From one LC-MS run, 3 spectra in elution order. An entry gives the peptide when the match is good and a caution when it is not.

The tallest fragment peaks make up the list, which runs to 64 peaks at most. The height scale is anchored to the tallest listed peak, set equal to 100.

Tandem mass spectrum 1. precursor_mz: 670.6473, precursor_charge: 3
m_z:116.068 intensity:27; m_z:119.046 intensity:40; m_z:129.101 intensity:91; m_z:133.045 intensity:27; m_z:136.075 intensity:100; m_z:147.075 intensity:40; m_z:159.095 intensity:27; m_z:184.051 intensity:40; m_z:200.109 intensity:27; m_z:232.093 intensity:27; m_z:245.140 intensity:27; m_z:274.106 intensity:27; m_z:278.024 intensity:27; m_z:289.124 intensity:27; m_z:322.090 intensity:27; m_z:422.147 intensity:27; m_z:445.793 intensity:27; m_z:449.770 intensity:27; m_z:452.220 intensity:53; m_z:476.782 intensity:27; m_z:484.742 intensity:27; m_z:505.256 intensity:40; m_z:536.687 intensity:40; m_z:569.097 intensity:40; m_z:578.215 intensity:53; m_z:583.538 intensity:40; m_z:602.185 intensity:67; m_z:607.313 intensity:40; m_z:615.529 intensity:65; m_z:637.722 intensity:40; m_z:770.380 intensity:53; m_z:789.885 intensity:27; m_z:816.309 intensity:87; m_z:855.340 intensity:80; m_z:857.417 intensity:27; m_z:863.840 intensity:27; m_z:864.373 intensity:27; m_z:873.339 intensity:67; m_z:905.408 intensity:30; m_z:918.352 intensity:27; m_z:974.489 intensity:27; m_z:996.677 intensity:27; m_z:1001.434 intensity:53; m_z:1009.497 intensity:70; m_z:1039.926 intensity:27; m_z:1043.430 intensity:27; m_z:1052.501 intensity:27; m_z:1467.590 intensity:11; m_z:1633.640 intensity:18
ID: HFEGSEEGKPAAYASSNTK, fairly high
Annotation:
m_z:116.068 intensity:27 ion:y2-NH3^2+; m_z:119.046 intensity:40 ion:?; m_z:129.101 intensity:91 ion:y1-H2O; m_z:133.045 intensity:27 ion:?; m_z:136.075 intensity:100 ion:immonium Y; m_z:147.075 intensity:40 ion:?; m_z:159.095 intensity:27 ion:?; m_z:184.051 intensity:40 ion:?; m_z:200.109 intensity:27 ion:?; m_z:232.093 intensity:27 ion:?; m_z:245.140 intensity:27 ion:?; m_z:274.106 intensity:27 ion:EGS internal; m_z:278.024 intensity:27 ion:?; m_z:289.124 intensity:27 ion:?; m_z:322.090 intensity:27 ion:?; m_z:422.147 intensity:27 ion:?; m_z:445.793 intensity:27 ion:?; m_z:449.770 intensity:27 ion:?; m_z:452.220 intensity:53 ion:?; m_z:476.782 intensity:27 ion:?; m_z:484.742 intensity:27 ion:?; m_z:505.256 intensity:40 ion:y10^2+; m_z:536.687 intensity:40 ion:?; m_z:569.097 intensity:40 ion:?; m_z:578.215 intensity:53 ion:?; m_z:583.538 intensity:40 ion:?; m_z:602.185 intensity:67 ion:?; m_z:607.313 intensity:40 ion:y6; m_z:615.529 intensity:65 ion:?; m_z:637.722 intensity:40 ion:?; m_z:770.380 intensity:53 ion:y7; m_z:789.885 intensity:27 ion:y16-H2O^2+; m_z:816.309 intensity:87 ion:b7; m_z:855.340 intensity:80 ion:b8-H2O; m_z:857.417 intensity:27 ion:?; m_z:863.840 intensity:27 ion:?; m_z:864.373 intensity:27 ion:?; m_z:873.339 intensity:67 ion:b8; m_z:905.408 intensity:30 ion:?; m_z:918.352 intensity:27 ion:?; m_z:974.489 intensity:27 ion:?; m_z:996.677 intensity:27 ion:?; m_z:1001.434 intensity:53 ion:b9; m_z:1009.497 intensity:70 ion:y10; m_z:1039.926 intensity:27 ion:?; m_z:1043.430 intensity:27 ion:?; m_z:1052.501 intensity:27 ion:?; m_z:1467.590 intensity:11 ion:?; m_z:1633.640 intensity:18 ion:?

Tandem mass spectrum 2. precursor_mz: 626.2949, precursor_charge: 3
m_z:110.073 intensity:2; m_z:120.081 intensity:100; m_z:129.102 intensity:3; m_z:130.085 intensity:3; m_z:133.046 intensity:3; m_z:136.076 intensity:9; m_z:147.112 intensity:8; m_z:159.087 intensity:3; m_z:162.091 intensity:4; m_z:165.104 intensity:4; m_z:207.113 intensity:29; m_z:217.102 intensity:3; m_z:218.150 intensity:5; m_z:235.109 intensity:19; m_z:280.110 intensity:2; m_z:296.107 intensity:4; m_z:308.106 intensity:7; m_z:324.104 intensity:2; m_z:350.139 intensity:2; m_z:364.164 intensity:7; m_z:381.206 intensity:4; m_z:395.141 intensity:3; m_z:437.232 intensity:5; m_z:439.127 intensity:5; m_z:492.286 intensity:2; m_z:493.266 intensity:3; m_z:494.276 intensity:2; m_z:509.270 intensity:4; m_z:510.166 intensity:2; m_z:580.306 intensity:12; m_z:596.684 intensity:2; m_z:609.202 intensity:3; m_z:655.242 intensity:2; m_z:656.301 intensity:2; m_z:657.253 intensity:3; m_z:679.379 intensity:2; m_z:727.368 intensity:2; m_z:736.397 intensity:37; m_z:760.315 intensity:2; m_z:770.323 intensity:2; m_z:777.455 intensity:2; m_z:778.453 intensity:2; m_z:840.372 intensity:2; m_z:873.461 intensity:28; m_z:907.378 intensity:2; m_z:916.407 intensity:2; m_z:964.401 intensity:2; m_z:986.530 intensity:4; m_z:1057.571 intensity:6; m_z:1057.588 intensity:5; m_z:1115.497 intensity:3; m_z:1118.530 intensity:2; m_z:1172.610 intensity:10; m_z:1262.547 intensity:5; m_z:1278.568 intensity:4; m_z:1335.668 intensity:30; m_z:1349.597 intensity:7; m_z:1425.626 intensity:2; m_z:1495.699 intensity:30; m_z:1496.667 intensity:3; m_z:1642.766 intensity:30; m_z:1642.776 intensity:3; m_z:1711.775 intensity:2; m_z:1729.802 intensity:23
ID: FSFC(+57.02)YDALHGVAGAYAK, high
Annotation:
m_z:110.073 intensity:2 ion:immonium H; m_z:120.081 intensity:100 ion:immonium F; m_z:129.102 intensity:3 ion:y1-H2O; m_z:130.085 intensity:3 ion:y1-NH3; m_z:133.046 intensity:3 ion:?; m_z:136.076 intensity:9 ion:immonium Y; m_z:147.112 intensity:8 ion:y1; m_z:159.087 intensity:3 ion:?; m_z:162.091 intensity:4 ion:?; m_z:165.104 intensity:4 ion:?; m_z:207.113 intensity:29 ion:a2; m_z:217.102 intensity:3 ion:?; m_z:218.150 intensity:5 ion:y2; m_z:235.109 intensity:19 ion:b2; m_z:280.110 intensity:2 ion:FC(+57.02)-CO internal; m_z:296.107 intensity:4 ion:?; m_z:308.106 intensity:7 ion:FC(+57.02) internal; m_z:324.104 intensity:2 ion:?; m_z:350.139 intensity:2 ion:?; m_z:364.164 intensity:7 ion:b3-H2O; m_z:381.206 intensity:4 ion:y3; m_z:395.141 intensity:3 ion:?; m_z:437.232 intensity:5 ion:y9^2+; m_z:439.127 intensity:5 ion:C(+57.02)YD internal; m_z:492.286 intensity:2 ion:?; m_z:493.266 intensity:3 ion:?; m_z:494.276 intensity:2 ion:?; m_z:509.270 intensity:4 ion:y5; m_z:510.166 intensity:2 ion:C(+57.02)YDA internal; m_z:580.306 intensity:12 ion:y6; m_z:596.684 intensity:2 ion:?; m_z:609.202 intensity:3 ion:?; m_z:655.242 intensity:2 ion:?; m_z:656.301 intensity:2 ion:?; m_z:657.253 intensity:3 ion:?; m_z:679.379 intensity:2 ion:y7; m_z:727.368 intensity:2 ion:?; m_z:736.397 intensity:37 ion:y8; m_z:760.315 intensity:2 ion:?; m_z:770.323 intensity:2 ion:?; m_z:777.455 intensity:2 ion:?; m_z:778.453 intensity:2 ion:?; m_z:840.372 intensity:2 ion:?; m_z:873.461 intensity:28 ion:y9; m_z:907.378 intensity:2 ion:?; m_z:916.407 intensity:2 ion:?; m_z:964.401 intensity:2 ion:?; m_z:986.530 intensity:4 ion:y10; m_z:1057.571 intensity:6 ion:y11; m_z:1057.588 intensity:5 ion:?; m_z:1115.497 intensity:3 ion:?; m_z:1118.530 intensity:2 ion:?; m_z:1172.610 intensity:10 ion:y12; m_z:1262.547 intensity:5 ion:?; m_z:1278.568 intensity:4 ion:?; m_z:1335.668 intensity:30 ion:y13; m_z:1349.597 intensity:7 ion:?; m_z:1425.626 intensity:2 ion:b13; m_z:1495.699 intensity:30 ion:y14; m_z:1496.667 intensity:3 ion:b14; m_z:1642.766 intensity:30 ion:y15; m_z:1642.776 intensity:3 ion:?; m_z:1711.775 intensity:2 ion:y16-H2O; m_z:1729.802 intensity:23 ion:y16

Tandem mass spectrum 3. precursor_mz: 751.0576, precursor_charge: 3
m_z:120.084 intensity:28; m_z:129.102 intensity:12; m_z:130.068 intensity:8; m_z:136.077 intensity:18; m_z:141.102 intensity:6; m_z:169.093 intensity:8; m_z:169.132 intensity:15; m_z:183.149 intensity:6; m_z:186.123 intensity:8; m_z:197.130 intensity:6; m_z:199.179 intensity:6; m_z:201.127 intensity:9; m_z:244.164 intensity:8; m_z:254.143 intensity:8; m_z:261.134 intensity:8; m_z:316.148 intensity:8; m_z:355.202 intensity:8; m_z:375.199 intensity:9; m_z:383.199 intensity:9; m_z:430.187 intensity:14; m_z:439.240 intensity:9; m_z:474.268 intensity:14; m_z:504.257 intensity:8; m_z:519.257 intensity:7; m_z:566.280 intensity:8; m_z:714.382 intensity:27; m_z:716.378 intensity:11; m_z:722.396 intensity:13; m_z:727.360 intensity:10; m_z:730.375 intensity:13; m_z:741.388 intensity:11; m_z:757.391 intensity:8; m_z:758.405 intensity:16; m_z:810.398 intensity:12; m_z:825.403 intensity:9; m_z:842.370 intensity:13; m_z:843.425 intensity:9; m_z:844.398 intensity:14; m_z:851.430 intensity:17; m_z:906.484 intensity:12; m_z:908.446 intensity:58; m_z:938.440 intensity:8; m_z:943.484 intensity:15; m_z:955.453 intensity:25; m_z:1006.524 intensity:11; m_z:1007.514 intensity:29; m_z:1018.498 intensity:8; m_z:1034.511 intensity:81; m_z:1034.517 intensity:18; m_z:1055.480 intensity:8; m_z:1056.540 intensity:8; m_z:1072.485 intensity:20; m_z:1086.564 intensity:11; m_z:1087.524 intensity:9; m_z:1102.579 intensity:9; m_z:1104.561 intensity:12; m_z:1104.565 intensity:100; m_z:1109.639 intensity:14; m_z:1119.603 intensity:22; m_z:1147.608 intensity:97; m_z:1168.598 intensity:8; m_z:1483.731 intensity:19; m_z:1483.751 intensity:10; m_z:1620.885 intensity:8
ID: KNLC(+57.02)GFVPSTIEITDLKC(+57.02)R, low
Annotation:
m_z:120.084 intensity:28 ion:immonium F; m_z:129.102 intensity:12 ion:?; m_z:130.068 intensity:8 ion:?; m_z:136.077 intensity:18 ion:?; m_z:141.102 intensity:6 ion:?; m_z:169.093 intensity:8 ion:?; m_z:169.132 intensity:15 ion:?; m_z:183.149 intensity:6 ion:?; m_z:186.123 intensity:8 ion:?; m_z:197.130 intensity:6 ion:?; m_z:199.179 intensity:6 ion:?; m_z:201.127 intensity:9 ion:?; m_z:244.164 intensity:8 ion:?; m_z:254.143 intensity:8 ion:?; m_z:261.134 intensity:8 ion:?; m_z:316.148 intensity:8 ion:?; m_z:355.202 intensity:8 ion:?; m_z:375.199 intensity:9 ion:?; m_z:383.199 intensity:9 ion:?; m_z:430.187 intensity:14 ion:?; m_z:439.240 intensity:9 ion:?; m_z:474.268 intensity:14 ion:?; m_z:504.257 intensity:8 ion:?; m_z:519.257 intensity:7 ion:?; m_z:566.280 intensity:8 ion:?; m_z:714.382 intensity:27 ion:?; m_z:716.378 intensity:11 ion:?; m_z:722.396 intensity:13 ion:?; m_z:727.360 intensity:10 ion:?; m_z:730.375 intensity:13 ion:b13^2+; m_z:741.388 intensity:11 ion:?; m_z:757.391 intensity:8 ion:y13-H2O^2+; m_z:758.405 intensity:16 ion:?; m_z:810.398 intensity:12 ion:?; m_z:825.403 intensity:9 ion:?; m_z:842.370 intensity:13 ion:?; m_z:843.425 intensity:9 ion:?; m_z:844.398 intensity:14 ion:?; m_z:851.430 intensity:17 ion:?; m_z:906.484 intensity:12 ion:?; m_z:908.446 intensity:58 ion:?; m_z:938.440 intensity:8 ion:?; m_z:943.484 intensity:15 ion:?; m_z:955.453 intensity:25 ion:?; m_z:1006.524 intensity:11 ion:?; m_z:1007.514 intensity:29 ion:?; m_z:1018.498 intensity:8 ion:?; m_z:1034.511 intensity:81 ion:?; m_z:1034.517 intensity:18 ion:y8; m_z:1055.480 intensity:8 ion:?; m_z:1056.540 intensity:8 ion:?; m_z:1072.485 intensity:20 ion:?; m_z:1086.564 intensity:11 ion:?; m_z:1087.524 intensity:9 ion:b10-NH3; m_z:1102.579 intensity:9 ion:?; m_z:1104.561 intensity:12 ion:b10; m_z:1104.565 intensity:100 ion:?; m_z:1109.639 intensity:14 ion:?; m_z:1119.603 intensity:22 ion:?; m_z:1147.608 intensity:97 ion:y9; m_z:1168.598 intensity:8 ion:?; m_z:1483.731 intensity:19 ion:?; m_z:1483.751 intensity:10 ion:?; m_z:1620.885 intensity:8 ion:?

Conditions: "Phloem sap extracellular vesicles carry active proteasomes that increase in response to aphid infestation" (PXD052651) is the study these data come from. The sample was prepared from Cucumis melo var. momordica. The study characterises the proteome of extracellular vesicles isolated from melon phloem sap and asks how it changes in response to aphid infestation. Vesicle samples from aphid-infested and non-infested plants were analysed; each run holds two pooled samples, with two runs per condition. Phloem sap EVs purified, processed by automated SP3 on carboxylate magnetic beads, trypsin digested; nanoLC C18 60 min gradient on TripleTOF 6600plus, data-dependent acquisition. Conditions of this sample: material: phloem sap extracellular vesicles. Proteins were subjected to digestion with trypsin. The measurements were made on TripleTOF 5600.